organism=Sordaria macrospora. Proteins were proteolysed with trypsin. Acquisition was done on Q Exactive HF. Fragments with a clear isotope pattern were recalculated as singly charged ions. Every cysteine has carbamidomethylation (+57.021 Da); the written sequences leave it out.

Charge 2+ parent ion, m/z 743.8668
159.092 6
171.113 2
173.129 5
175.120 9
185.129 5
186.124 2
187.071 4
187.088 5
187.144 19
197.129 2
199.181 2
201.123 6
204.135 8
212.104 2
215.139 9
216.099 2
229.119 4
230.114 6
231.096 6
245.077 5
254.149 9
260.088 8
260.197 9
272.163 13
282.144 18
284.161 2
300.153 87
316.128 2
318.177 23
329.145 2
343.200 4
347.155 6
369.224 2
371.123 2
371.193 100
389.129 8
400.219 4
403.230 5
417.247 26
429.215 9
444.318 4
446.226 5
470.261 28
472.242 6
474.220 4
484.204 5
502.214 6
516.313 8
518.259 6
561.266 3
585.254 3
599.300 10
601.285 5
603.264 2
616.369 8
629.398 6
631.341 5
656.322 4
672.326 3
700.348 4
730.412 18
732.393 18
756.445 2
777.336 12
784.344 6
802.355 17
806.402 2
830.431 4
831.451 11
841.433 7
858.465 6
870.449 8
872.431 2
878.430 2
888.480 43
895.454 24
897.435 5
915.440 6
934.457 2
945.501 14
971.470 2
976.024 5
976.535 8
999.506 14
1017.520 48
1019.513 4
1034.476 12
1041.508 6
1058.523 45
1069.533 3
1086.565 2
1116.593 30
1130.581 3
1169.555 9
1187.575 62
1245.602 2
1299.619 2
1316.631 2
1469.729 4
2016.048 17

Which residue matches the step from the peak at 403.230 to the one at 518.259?
Gap of 115.029 observed, consistent with residue mass 115.027 for aspartate (D).

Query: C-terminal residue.
Arginine, symbol R.

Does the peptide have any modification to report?
Modifications to report: none.

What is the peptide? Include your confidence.
LWEYYTLDVER
Assignment confidence: confident, 99%

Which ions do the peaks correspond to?
| m/z | ion |
|---|---|
| 175.120 | y1 |
| 403.230 | y3 |
| 518.259 | y4 |
| 631.341 | y5 |
| 732.393 | y6 |
| 895.454 | y7 |
| 1058.523 | y8 |
| 1187.575 | y9 |
| 429.215 | b3 |
| 878.430 | y7-NH3 |
| 1041.508 | y8-NH3 |
| 1169.555 | y9-H2O |
| 159.092 | imm(W) |

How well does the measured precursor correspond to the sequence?
Theory gives m/z 743.8643; the error is then +3.4 ppm.

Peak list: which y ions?
y1, y3, y4, y5, y6, y7, y8 and y9.

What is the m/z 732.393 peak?
m/z 732.393 is due to y6, that is, the last 6 residues (TLDVER), charge 1+.

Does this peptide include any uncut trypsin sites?
The peptide contains none.